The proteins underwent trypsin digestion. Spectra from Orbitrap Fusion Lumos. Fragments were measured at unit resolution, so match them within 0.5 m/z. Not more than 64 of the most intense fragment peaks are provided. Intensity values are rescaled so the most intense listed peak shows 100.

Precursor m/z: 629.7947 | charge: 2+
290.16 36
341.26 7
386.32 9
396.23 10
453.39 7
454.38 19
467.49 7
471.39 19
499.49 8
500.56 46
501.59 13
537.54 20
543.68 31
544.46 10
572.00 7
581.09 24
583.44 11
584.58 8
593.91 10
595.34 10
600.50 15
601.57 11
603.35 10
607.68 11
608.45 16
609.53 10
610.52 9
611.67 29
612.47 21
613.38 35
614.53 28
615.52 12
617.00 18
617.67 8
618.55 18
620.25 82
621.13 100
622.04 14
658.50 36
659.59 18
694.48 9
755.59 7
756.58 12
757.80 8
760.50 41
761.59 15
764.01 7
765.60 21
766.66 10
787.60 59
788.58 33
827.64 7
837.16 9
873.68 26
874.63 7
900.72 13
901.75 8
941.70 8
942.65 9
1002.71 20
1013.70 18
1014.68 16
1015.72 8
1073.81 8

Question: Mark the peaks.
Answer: y5 at 613.38; y6 at 760.50; y7 at 873.68; y8 at 1002.71; y9 at 1073.81; y9(2+) at 537.54; b4 at 386.32; b5 at 499.49; parent-H2O(2+) at 621.13; y6+i at 761.59; y7+i at 874.63

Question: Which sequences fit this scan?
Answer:
1) NAAEIFGEDHR - 0.98

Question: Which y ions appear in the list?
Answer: y5, y6, y7, y8 and y9.

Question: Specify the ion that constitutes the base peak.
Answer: m/z 621.13 = parent-H2O(2+); the whole peptide after loss of water.

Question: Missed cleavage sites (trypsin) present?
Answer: Missed cleavages: none.